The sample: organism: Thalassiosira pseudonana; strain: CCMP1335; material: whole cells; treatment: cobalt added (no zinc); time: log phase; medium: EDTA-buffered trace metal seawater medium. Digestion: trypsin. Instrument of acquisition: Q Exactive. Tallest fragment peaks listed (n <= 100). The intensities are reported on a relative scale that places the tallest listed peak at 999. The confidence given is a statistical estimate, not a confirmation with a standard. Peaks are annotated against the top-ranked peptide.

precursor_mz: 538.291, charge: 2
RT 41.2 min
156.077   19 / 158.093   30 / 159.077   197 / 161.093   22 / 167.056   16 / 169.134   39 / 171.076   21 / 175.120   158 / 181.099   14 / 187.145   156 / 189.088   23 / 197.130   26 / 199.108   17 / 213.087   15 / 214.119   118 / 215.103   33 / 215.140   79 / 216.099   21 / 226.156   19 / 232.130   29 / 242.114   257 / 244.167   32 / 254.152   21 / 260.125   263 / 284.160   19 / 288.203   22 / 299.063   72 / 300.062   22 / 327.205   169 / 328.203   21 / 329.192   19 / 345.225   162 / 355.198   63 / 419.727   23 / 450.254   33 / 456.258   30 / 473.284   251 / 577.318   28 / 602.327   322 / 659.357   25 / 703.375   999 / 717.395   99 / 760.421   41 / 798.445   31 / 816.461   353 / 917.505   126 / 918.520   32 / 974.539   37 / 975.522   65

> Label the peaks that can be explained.
ion	m/z
y(1)	175.120
y(2)	288.203
y(3)	345.225
y(4)	473.284
y(5)	602.327
y(6)	703.375
y(7)	816.461
y(8)	917.505
b(2)	159.077
b(3)	260.125
y(1)-NH3	158.093
y(3)-NH3	328.203
y(4)-NH3	456.258
y(7)-H2O	798.445
y(8)-H2O(2+)	450.254
b(3)-H2O	242.114
b(4)-H2O	355.198
a(3)	232.130
int. TL-CO	187.145
int. TL-H2O	197.130
int. TL	215.140

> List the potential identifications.
1. TGTLTEQGLR [0.99]

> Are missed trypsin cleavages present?
None present.

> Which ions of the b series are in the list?
b2 and b3.

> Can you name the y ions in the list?
y1, y2, y3, y4, y5, y6, y7 and y8.

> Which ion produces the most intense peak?
Ion y(6) is the peak at m/z 703.375: the last 6 residues (TEQGLR), charge 1+.